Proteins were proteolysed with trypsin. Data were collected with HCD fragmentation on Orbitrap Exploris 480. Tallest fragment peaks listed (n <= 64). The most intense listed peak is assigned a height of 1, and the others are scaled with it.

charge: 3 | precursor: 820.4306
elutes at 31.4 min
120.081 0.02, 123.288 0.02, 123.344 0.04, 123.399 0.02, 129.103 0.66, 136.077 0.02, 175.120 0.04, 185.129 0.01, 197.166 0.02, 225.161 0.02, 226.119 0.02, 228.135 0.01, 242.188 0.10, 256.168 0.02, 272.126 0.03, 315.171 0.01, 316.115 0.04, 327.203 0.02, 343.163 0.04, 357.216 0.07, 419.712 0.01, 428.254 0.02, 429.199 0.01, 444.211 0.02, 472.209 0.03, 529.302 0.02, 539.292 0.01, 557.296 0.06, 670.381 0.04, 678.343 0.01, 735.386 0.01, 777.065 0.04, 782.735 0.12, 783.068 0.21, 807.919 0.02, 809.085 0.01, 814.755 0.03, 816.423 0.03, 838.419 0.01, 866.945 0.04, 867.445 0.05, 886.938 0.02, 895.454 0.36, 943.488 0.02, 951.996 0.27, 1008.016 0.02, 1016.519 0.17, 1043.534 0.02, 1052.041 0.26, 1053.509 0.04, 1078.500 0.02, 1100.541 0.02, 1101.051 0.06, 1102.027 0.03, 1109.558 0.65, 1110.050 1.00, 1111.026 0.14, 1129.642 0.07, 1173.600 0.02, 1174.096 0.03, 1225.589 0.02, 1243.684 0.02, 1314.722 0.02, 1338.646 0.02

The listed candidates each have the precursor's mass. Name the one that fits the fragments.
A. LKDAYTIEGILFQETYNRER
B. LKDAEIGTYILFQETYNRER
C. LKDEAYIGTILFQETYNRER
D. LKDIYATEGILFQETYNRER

Answer: B
Looking at matched b and y ions, we get 12 for A, 18 for B, 12 for C and 10 for D.

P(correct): 99%
Ion assignments: 120.081 [imm(F)], 136.077 [imm(Y)], 175.120 [y1], 225.161 [b2-NH3], 242.188 [b2], 315.171 [internal KDA], 316.115 [internal DAE], 357.216 [b3], 419.712 [y6++], 428.254 [b4], 429.199 [internal DAEI], 444.211 [internal KDAE], 529.302 [a5], 557.296 [b5], 670.381 [b6], 678.343 [y10++], 782.735 [y19+++], 783.068 [y19+++ isotope], 814.755 [precursor-NH3+++], 816.423 [y12++], 838.419 [y6], 866.945 [y13++], 867.445 [y13++ isotope], 886.938 [y14-NH3++], 895.454 [y14++], 943.488 [b16++], 951.996 [y15++], 1016.519 [y16++], 1052.041 [y17++], 1078.500 [y8-NH3], 1100.541 [y18-H2O++], 1109.558 [y18++], 1110.050 [y18++ isotope], 1173.600 [y19++], 1174.096 [y19++ isotope], 1338.646 [y10-NH3]
Apparently also in the isolation window: AIAAANPEVVSIVAMGK, charge 2, m/z 820.96; its peaks: 185.129 [b2], 256.168 [b3], 327.203 [b4], 1129.642 [y11], 1243.684 [y12], 1314.722 [y13]